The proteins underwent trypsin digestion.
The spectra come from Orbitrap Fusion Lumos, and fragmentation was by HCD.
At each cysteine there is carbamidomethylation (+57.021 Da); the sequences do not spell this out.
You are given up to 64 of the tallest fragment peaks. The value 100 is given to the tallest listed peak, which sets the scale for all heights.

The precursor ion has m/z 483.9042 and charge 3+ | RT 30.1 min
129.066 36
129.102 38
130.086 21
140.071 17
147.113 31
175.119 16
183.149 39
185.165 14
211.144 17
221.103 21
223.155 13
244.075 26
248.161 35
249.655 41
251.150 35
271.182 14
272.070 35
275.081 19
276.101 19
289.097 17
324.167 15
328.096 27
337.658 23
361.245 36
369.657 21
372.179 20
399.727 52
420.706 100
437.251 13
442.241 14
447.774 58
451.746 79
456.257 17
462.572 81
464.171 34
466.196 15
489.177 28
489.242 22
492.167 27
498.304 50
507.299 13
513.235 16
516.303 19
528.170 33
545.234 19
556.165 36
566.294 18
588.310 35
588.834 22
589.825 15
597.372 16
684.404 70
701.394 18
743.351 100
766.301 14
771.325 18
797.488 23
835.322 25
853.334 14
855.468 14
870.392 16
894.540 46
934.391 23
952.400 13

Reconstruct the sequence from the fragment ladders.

The precursor at m/z 483.9042, charge 3+, has a neutral mass of 1448.691 Da.

Here is the y series, read from the C-terminus and starting from water plus a proton (19.018):
y1 147.113: +128.095 = K
y2 248.161: +101.048 = T
y3 361.245: +113.084 = L/I
y4 498.304: +137.059 = H
y5 597.372: +99.068 = V
y6 684.404: +87.032 = S
y7 797.488: +113.084 = L/I
y8 894.540: +97.052 = P
Last y ion to whole peptide (MH+): 555.16 = an unassigned stretch

Beginning at a proton (1.007), read the b ions from the N-terminus:
b(n) 272.070: +271.063 = an unassigned stretch
b(n) 556.165: +284.095 = perhaps H + M(+15.99) (order unknown)
b(n) 766.301: +210.136 = perhaps L/I + P (order unknown)
b(n) 853.334: +87.033 = S
b(n) 952.400: +99.066 = V

Together the steps give [271.063][284.095]PLSVHLTK, with each open stretch written as its mass. Each L may be isoleucine.

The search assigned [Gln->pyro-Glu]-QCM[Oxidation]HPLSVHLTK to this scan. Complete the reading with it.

271.063: [Gln->pyro-Glu]-QC[Carbamidomethyl], 271.063 by calculation
284.095: M[Oxidation]H, 284.094 by calculation
Its calculated mass is 1448.690 Da, and the precursor gives 1448.691.

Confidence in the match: 0.99
Fragment ions:
y1: 147.113
y2: 248.161
y3: 361.245
y4: 498.304
y4++: 249.655
y5: 597.372
y6: 684.404
y7: 797.488
y8: 894.540
y8++: 447.774
y9++: 516.303
y10++: 589.825
b2: 272.070
b4: 556.165
b6: 766.301
b7: 853.334
b8: 952.400
b9++: 545.234
y1-H2O: 129.102
y1-NH3: 130.086
y9-H2O++: 507.299
b4-CH4SO: 492.167
b7-H2O: 835.322
b8-H2O: 934.391
a2: 244.075
a4: 528.170
precursor-CH4SO+++: 462.572
internal SVH: 324.167
internal LSVH: 437.251